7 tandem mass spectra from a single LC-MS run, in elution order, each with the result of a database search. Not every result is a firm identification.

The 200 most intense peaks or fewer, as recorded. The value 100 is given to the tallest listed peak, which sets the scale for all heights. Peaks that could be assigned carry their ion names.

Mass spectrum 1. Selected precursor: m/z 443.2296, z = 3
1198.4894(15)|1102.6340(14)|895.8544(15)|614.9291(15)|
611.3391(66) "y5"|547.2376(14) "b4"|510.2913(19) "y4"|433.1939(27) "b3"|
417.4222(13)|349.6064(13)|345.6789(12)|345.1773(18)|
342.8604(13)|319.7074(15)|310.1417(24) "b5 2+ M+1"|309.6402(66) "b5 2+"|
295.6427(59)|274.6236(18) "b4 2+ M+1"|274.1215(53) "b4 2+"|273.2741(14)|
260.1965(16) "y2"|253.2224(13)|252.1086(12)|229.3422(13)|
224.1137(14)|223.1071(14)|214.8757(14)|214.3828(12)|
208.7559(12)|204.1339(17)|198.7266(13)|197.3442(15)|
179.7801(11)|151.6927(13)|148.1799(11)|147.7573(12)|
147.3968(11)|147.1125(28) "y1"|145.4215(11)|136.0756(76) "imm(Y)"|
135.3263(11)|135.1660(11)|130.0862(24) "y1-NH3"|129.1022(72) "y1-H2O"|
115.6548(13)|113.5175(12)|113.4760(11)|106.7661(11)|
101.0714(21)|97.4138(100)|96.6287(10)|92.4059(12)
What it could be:
- [Carbamidomethyl]-THHNAVTSYLK (confidence 0.35)
- THH[Carbamidomethyl]NAVTSYLK (confidence 0.20)
- TH[Carbamidomethyl]HNAVTSYLK (confidence 0.20)
The peaks do not settle the modification site.

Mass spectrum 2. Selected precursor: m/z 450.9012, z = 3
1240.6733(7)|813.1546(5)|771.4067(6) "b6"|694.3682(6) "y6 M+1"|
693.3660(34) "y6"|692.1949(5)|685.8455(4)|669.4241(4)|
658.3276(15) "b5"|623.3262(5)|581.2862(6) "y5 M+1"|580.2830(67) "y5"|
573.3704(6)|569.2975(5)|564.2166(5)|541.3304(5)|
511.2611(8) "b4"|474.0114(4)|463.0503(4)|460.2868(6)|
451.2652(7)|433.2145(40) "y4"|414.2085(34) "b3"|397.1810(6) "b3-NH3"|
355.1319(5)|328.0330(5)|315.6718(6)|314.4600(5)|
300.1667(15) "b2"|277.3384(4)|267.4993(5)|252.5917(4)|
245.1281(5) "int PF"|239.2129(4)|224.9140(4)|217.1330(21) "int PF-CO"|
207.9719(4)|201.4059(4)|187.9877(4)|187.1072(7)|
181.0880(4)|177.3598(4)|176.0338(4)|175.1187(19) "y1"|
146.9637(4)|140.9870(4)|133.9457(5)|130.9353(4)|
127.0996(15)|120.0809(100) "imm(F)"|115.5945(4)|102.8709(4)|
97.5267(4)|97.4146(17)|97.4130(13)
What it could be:
- NK[Carbamidomethyl]NPFLFGSNR (confidence 0.40)
- [Carbamidomethyl]-NKNPFLFGSNR (confidence 0.35)
The peaks do not settle the modification site.

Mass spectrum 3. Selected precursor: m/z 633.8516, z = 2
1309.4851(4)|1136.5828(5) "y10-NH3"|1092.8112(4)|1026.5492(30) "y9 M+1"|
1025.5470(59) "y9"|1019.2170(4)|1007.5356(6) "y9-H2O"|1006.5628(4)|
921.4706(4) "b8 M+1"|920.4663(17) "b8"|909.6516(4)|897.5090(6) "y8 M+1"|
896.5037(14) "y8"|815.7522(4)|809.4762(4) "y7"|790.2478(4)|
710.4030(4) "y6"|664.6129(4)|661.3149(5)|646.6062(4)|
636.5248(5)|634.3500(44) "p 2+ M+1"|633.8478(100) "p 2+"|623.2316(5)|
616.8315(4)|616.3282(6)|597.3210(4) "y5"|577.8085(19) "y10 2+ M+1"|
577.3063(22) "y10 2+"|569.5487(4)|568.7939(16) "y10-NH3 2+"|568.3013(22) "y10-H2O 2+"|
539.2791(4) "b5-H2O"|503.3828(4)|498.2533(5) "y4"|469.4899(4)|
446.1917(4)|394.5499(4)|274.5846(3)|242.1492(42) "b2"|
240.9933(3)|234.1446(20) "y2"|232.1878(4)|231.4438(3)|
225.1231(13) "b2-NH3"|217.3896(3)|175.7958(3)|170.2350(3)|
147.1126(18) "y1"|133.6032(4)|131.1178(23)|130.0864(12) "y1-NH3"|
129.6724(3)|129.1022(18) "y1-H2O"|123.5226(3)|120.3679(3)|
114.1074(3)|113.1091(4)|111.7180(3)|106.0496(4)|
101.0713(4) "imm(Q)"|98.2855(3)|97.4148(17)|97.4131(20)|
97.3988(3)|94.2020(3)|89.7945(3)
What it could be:
- LQESVIVEISK with a sodium ion in place of a proton (+21.982 Da); the site is not settled (confidence 0.90)

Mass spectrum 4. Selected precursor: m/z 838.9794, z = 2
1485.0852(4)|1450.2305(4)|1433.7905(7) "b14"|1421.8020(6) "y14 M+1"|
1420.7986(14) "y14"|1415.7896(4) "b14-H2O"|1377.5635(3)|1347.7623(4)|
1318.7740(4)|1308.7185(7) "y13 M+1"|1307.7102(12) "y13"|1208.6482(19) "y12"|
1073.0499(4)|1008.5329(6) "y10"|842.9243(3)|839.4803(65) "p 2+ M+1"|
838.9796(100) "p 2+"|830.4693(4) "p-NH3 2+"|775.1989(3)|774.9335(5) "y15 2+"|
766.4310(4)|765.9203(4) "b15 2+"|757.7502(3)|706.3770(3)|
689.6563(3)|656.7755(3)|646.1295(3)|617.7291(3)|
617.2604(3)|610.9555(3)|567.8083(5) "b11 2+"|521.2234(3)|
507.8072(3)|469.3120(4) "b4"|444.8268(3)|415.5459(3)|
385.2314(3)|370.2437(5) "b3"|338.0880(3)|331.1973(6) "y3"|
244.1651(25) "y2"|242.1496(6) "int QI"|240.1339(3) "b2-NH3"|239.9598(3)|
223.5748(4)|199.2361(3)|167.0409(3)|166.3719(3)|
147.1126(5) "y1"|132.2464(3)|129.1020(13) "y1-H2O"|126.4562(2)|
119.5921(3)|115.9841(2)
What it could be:
- KQIVTVEGGLSVISPK, carrying a sodium ion in place of a proton (+21.982 Da) at an undetermined site (confidence 0.90)

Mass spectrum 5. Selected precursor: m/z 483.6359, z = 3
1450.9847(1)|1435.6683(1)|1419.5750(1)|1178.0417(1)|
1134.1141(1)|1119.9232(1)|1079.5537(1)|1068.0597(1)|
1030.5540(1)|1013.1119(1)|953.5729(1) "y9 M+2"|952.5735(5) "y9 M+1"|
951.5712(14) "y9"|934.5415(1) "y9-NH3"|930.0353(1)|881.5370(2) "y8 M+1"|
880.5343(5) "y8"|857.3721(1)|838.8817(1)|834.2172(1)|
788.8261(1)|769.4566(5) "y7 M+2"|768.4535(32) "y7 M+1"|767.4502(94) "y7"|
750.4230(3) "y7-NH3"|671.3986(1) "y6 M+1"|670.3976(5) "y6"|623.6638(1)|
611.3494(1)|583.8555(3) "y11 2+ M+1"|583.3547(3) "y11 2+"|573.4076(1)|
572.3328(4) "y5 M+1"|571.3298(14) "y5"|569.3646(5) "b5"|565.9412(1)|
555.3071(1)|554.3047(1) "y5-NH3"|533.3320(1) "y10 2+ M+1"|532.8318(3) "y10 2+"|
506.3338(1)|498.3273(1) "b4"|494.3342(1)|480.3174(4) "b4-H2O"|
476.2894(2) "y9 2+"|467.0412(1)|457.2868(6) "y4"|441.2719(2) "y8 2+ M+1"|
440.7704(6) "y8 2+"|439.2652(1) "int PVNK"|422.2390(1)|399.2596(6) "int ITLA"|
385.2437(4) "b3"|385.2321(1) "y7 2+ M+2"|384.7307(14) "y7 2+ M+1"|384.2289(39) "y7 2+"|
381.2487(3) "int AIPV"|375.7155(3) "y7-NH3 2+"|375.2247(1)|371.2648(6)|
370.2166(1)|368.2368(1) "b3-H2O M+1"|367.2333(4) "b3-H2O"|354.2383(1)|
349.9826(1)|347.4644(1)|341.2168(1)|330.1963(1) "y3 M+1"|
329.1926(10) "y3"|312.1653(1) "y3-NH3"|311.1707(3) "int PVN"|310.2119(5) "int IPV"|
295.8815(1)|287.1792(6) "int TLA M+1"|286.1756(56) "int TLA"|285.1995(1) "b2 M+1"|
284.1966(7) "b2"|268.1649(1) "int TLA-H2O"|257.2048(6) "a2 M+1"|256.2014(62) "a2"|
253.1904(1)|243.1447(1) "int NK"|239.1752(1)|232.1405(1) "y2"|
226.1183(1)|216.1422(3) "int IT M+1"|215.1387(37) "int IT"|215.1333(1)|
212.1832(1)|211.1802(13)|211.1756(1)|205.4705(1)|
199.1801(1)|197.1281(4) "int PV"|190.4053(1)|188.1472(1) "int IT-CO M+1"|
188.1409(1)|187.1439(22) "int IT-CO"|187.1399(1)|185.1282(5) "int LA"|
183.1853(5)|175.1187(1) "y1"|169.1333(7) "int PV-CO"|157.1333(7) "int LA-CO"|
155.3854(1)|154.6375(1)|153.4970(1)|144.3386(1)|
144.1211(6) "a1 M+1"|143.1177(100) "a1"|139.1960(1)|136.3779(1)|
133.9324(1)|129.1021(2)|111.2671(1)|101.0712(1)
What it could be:
- [Carbamidomethyl]-LITLAIPVNKPGR (confidence 0.70)

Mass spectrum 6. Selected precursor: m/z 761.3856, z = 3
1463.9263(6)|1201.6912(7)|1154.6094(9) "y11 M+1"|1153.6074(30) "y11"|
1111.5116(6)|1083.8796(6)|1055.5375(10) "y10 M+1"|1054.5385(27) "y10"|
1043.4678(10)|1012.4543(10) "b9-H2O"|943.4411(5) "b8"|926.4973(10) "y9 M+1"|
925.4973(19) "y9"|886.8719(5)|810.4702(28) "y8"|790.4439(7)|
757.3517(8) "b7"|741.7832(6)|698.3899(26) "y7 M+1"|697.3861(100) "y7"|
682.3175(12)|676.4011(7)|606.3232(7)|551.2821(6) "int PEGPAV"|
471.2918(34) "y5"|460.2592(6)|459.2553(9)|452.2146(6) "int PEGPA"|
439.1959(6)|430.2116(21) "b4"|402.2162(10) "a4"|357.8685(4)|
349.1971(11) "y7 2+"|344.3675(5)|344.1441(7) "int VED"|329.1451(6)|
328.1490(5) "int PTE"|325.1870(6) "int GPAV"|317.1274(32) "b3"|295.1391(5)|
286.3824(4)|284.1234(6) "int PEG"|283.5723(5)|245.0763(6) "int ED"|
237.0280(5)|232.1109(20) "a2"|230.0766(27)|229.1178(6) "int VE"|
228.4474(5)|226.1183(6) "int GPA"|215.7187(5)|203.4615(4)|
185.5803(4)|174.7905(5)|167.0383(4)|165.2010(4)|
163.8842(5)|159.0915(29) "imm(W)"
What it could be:
- C[Carbamidomethyl]VGIPTEWSVVEDLPEGPAVK (confidence 0.99)
Formula: C102H160N24O33S
Monoisotopic mass: 2281.1300 Da

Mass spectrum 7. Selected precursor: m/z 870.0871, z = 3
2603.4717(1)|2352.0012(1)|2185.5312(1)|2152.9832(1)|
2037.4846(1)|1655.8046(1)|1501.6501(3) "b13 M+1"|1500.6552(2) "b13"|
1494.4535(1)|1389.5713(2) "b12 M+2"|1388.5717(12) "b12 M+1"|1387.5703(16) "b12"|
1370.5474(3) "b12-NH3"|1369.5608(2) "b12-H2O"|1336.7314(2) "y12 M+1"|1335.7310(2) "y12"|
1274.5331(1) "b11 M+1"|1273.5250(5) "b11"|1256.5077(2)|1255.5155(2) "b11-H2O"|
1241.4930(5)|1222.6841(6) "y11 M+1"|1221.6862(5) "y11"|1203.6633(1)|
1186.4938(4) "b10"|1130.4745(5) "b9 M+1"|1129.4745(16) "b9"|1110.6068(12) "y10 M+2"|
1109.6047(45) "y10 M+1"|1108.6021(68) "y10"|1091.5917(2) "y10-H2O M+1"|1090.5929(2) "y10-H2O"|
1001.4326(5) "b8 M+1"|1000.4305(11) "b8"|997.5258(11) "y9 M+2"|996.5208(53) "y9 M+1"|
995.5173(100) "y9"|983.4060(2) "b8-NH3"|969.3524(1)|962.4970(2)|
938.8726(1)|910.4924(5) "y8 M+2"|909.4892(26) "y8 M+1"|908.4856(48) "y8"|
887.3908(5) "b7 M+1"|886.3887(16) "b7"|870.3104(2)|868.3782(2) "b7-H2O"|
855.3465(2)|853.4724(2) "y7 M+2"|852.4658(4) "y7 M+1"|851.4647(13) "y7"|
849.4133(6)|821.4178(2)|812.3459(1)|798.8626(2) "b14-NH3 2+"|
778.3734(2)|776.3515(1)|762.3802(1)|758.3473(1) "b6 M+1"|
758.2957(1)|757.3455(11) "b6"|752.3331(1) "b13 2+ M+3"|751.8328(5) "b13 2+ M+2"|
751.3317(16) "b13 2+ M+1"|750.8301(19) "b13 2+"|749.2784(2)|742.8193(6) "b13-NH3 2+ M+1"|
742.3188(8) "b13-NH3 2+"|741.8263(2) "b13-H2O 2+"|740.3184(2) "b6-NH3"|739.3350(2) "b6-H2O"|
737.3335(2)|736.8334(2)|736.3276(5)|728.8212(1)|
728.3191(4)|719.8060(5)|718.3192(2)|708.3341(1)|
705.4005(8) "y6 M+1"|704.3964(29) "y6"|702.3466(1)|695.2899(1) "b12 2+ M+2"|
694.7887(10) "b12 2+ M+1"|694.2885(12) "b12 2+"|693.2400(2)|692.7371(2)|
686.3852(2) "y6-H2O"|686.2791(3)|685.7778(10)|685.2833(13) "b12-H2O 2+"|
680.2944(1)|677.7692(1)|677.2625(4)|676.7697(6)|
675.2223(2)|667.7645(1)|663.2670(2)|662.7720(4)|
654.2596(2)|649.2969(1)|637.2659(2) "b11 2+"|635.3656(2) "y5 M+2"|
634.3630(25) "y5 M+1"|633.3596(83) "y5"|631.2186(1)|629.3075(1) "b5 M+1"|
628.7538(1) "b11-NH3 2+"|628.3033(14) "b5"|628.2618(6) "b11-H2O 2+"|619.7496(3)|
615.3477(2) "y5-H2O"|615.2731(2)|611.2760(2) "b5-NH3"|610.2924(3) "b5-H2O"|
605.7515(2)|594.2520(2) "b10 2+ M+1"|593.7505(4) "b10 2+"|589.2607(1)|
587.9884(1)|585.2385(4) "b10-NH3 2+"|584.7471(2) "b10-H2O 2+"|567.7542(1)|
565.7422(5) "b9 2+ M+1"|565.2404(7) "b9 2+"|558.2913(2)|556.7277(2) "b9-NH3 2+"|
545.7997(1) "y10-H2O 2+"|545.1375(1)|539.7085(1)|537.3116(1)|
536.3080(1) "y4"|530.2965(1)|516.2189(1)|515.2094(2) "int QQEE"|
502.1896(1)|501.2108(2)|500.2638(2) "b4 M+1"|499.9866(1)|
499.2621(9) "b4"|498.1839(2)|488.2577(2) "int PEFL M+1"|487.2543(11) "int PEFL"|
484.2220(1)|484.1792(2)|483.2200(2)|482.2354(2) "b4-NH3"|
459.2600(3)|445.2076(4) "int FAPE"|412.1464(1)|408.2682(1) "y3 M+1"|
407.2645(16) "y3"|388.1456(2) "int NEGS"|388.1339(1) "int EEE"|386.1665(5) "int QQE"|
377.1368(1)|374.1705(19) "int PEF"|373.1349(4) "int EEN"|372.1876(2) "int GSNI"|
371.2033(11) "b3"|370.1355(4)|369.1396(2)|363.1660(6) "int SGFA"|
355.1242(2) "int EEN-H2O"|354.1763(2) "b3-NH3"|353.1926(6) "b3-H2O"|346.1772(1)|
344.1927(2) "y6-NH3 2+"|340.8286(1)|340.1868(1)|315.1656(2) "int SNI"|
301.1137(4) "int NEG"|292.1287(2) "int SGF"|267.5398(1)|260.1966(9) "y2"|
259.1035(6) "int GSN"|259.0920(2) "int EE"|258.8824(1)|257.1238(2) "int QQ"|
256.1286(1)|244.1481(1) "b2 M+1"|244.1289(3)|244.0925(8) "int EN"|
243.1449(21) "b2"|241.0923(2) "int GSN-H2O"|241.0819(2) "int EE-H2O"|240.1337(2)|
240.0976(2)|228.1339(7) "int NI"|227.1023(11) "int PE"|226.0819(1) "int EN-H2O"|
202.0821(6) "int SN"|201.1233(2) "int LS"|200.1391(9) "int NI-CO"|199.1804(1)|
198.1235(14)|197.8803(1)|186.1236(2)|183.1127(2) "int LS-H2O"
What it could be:
- [Carbamidomethyl]-GKQQEEENEGSNILSGFAPEFLK (confidence 0.55)
- GK[Carbamidomethyl]QQEEENEGSNILSGFAPEFLK (confidence 0.20)
The peaks do not settle the modification site.

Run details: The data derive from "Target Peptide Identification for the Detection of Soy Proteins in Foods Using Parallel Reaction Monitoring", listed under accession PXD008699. This one is from Glycine max. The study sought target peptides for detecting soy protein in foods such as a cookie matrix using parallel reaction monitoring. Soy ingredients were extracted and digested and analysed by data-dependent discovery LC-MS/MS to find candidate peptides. Experimental condition: material: seed (soy ingredient); extract: Tris-HCl urea DTT PVPP buffer, tryptic digest. Enzyme: trypsin. Spectra were acquired by HCD fragmentation; the instrument was Q Exactive.